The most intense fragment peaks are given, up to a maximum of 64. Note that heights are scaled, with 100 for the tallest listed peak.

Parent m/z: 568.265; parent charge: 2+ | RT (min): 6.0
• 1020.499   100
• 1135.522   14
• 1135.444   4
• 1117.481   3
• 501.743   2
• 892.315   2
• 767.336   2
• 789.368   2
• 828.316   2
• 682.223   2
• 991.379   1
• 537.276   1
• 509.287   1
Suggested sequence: DPRPGEHDGR (good, 90%)
Chemical formula: C45H70N18O17; Theoretical neutral mass: 1134.5166 Da; Backbone bonds with an ion: 3 of 9; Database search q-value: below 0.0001; Protein match: Guanylate kinase (gmk, Q9A7N9); Location: 47-56; Measured neutral mass: 1134.515 Da
Peak labels: 501.743 y9-H2O 2+, 537.276 int. PRPGE, 767.336 y7, 789.368 b7, 1020.499 y9, 1135.522 p

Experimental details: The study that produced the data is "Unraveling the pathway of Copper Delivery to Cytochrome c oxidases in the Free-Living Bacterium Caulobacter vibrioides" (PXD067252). Species sampled: Caulobacter vibrioides NA1000. Sample conditions: strain: NA1000; material: whole cells. Protein cleavage by trypsin. The instrument used was timsTOF Pro.